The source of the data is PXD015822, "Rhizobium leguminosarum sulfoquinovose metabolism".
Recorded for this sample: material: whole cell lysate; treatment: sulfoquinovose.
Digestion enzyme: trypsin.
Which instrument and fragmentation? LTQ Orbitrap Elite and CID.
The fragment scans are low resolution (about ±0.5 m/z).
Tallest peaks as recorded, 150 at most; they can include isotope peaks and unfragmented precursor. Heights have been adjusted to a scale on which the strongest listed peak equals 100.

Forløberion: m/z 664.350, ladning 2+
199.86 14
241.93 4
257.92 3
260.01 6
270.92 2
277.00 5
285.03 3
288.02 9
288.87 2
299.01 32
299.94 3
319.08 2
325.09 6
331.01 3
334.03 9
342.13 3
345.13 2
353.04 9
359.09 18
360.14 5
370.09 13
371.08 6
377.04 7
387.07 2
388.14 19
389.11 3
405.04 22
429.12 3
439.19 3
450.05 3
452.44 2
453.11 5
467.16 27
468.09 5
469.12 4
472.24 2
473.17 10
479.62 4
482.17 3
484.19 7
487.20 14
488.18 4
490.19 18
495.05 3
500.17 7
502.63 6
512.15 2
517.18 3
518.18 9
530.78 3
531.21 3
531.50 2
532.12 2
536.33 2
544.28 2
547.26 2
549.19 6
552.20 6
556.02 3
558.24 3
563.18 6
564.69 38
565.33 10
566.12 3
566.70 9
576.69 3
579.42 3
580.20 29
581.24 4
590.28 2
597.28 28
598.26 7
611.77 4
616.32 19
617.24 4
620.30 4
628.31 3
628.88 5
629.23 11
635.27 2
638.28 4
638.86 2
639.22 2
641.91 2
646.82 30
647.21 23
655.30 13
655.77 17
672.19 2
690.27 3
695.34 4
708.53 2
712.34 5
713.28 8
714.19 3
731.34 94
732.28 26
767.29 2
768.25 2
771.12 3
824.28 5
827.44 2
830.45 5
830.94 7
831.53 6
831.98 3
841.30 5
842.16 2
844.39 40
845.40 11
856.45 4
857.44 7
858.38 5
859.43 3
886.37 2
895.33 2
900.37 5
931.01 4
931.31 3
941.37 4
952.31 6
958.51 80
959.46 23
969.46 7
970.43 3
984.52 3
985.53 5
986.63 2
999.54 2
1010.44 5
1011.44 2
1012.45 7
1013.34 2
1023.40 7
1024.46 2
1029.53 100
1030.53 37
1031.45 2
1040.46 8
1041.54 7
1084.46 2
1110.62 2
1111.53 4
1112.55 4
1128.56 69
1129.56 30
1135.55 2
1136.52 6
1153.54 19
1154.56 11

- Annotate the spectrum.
  y2 at 288.02, y3 at 359.09, y4 at 487.20, y5 at 616.32, y6 at 731.34, y7 at 844.39, y8 at 958.51, y9 at 1029.53, y10 at 1128.56, y10^2+ at 564.69, b3 at 299.01, b4 at 370.09, b5 at 484.19, b6 at 597.28, b7 at 712.34, b8 at 841.30, b9 at 969.46, b10 at 1040.46, b11 at 1153.54, y6-H2O at 713.28, y10-NH3 at 1111.53, b4-NH3 at 353.04, b5-NH3 at 467.16, b6-NH3 at 580.20, b7-NH3 at 695.34, b10-NH3 at 1023.40, b11-H2O at 1135.55, b11-NH3 at 1136.52, p-H2O^2+ at 655.30, y3 iso1 at 360.14, b5-NH3 iso1 at 468.09, y4 iso1 at 488.18, b6-NH3 iso1 at 581.24, y5 iso1 at 617.24, y6-H2O iso1 at 714.19, y6 iso1 at 732.28, b8 iso1 at 842.16, y7 iso1 at 845.40, y8 iso1 at 959.46, b9 iso1 at 970.43, b10-NH3 iso1 at 1024.46, y9 iso1 at 1030.53, b10 iso1 at 1041.54, y10 iso1 at 1129.56, b11 iso1 at 1154.56

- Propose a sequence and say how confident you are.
  AQVANLDEQALR - 99%